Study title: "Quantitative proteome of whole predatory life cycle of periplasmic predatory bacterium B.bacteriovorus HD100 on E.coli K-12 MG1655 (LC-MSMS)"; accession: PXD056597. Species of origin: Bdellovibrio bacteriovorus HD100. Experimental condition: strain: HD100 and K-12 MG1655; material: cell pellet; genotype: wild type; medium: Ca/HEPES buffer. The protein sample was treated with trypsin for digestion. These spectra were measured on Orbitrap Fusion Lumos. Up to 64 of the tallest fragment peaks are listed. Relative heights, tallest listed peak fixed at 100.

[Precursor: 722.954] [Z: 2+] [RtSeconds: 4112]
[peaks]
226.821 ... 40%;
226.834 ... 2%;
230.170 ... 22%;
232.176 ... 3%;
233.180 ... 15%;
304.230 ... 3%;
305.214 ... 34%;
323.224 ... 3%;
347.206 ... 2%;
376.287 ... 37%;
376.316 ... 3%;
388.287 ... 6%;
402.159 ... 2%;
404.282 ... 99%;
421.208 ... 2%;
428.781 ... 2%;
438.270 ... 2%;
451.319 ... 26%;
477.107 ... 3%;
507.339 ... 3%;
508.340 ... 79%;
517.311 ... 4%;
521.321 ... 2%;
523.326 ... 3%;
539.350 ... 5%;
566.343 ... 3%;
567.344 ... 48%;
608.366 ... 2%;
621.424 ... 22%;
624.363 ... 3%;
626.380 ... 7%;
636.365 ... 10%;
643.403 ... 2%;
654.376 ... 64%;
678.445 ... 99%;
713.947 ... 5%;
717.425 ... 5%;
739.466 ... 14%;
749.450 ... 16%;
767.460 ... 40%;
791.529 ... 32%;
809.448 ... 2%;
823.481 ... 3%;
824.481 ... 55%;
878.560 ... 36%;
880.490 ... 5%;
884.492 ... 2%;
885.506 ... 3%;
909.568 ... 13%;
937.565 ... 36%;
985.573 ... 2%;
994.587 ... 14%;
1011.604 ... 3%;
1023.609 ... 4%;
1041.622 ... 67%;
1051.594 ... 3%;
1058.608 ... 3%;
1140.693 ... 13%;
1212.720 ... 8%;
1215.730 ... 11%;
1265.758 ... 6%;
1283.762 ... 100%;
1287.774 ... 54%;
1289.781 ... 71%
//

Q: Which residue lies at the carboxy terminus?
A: Lysine, K.

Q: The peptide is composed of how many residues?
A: 8 amino acid residues.

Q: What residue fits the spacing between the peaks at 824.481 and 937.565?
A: The spacing of 113.084 matches leucine or isoleucine (L/I), whose residue mass is 113.084.

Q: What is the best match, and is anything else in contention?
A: (tmtpro)-VYSIGIGK(tmtpro)
Confidence in the match: 99%

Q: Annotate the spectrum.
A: y1 451.319, y2 508.340, y3 621.424, y4 678.445, y5 791.529, y6 878.560, y7 1041.622, b1 404.282, b2 567.344, b3 654.376, b4 767.460, b5 824.481, b6 937.565, b7 994.587, y7-18 1023.609, b3-18 636.365, b4-18 749.450, a1 376.287, a2 539.350, a3 626.380, a4 739.466, a6 909.568, prec-18(2+) 713.947, int(YSIG) 421.208, intact tag 305.214